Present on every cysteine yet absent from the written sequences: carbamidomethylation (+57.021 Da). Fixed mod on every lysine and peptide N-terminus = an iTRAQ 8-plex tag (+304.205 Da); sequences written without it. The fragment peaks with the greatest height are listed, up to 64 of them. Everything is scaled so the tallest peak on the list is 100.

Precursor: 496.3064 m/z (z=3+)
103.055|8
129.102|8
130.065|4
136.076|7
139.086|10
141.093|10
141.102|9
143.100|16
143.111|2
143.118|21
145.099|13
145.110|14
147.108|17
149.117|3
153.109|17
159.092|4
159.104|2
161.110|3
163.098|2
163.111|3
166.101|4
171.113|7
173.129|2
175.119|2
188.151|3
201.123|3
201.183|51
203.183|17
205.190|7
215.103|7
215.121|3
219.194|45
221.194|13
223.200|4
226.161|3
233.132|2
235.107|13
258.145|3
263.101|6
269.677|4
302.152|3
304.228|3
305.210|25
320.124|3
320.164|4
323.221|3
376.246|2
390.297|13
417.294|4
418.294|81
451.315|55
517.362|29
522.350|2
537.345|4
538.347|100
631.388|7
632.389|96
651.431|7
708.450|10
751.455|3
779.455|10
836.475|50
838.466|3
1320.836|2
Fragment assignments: y(2) (538.347); b(3) (632.389); b(1) (418.294); y(1) (451.315); b(5) (836.475); b(2) (517.362); whole tag (305.210); internal-GI-CO (143.118); internal-DF-CO (235.107); a(1) (390.297); b(4) (779.455); y(4) (708.450); y(3) (651.431); internal-GI (171.113); internal-VD (215.103); internal-DF (263.101); y(2)++ (269.677); internal-DFG (320.124); a(4) (751.455); y(1)++ (226.161); internal-IS (201.123); internal-GIS (258.145); internal-IS-CO (173.129)
Plausible peptides:
- LVDFGISK 0.50
- LVDFGLSK 0.50
The I/L forms fit the peaks equally well.
Observed mass: 1485.897 Da

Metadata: The sample analysed here came from Prorocentrum donghaiense. The sample: material: cells; medium: K medium in filtered seawater (30 psu); itraq mix: 19, 22, 25 and 28 °C, two biological replicates each. Protease used: trypsin. Run on Q Exactive, fragmented with HCD.